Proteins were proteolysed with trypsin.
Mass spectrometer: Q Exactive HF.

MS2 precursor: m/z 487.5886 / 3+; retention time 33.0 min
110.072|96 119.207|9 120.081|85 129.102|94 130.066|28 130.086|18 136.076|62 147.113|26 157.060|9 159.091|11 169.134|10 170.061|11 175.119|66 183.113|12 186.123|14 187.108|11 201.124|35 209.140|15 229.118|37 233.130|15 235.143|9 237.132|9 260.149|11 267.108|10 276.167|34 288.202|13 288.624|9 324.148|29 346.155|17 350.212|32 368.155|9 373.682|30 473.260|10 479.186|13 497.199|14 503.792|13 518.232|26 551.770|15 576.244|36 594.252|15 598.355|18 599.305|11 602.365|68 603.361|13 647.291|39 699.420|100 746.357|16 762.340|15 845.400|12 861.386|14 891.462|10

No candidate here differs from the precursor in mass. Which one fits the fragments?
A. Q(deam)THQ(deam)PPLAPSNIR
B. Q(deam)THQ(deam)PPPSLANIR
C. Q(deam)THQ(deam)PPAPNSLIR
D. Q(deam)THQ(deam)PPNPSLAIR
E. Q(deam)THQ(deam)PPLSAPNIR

C, peptide Q(deam)THQ(deam)PPAPNSLIR. How many b and y ions does each candidate match? 6 for A, 6 for B, 10 for C, 7 for D and 6 for E.

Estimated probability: 95%
Matched peaks:
110.072 immonium H
175.119 y1
288.202 y2
288.624 b5-H2O++
346.155 b6++
350.212 y6++
368.155 b3
479.186 b4-H2O
497.199 b4
576.244 b5-H2O
594.252 b5
602.365 y5
699.420 y6
762.340 b7